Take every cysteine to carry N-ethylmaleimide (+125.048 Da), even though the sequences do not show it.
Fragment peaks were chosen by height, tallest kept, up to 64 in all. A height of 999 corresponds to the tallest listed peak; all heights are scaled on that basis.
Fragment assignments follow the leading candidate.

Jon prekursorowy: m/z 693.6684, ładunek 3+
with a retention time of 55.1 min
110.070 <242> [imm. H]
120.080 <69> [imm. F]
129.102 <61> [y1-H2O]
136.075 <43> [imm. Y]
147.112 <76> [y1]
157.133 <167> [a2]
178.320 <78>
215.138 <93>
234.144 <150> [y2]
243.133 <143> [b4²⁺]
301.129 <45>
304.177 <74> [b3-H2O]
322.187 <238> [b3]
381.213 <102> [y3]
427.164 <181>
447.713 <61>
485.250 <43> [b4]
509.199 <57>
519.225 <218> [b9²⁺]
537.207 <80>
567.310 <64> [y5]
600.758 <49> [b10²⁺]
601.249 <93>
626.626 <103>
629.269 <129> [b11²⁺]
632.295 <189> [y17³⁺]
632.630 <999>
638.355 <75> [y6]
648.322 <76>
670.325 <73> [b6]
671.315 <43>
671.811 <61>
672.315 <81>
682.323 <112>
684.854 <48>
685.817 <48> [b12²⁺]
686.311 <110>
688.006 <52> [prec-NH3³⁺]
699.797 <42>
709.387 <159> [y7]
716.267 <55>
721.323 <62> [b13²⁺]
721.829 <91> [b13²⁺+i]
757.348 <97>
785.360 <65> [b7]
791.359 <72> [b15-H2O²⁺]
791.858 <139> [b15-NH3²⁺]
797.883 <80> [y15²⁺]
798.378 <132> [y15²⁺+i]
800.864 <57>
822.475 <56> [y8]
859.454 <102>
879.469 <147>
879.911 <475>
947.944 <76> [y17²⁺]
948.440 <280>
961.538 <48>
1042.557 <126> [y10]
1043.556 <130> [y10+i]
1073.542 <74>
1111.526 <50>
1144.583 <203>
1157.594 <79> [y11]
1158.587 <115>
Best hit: AIHYANDHDYGLAASVFSK - almost certain
Modified residues: none | Formula: C94H135N25O29 | Error: -1.1 ppm | Bond coverage: 15 of 18 | Residues the ladder does not order: A1-I2, A5-N6, S15-V16

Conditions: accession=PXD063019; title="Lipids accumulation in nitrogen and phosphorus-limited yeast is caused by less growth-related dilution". The study covers Yarrowia lipolytica and Rhodotorula toruloides. Recorded for this sample: strain: IFO0880; material: cells; method: label-free data-dependent acquisition, Orbitrap Fusion Lumos. The protease here was trypsin. Fragmentation used: HCD.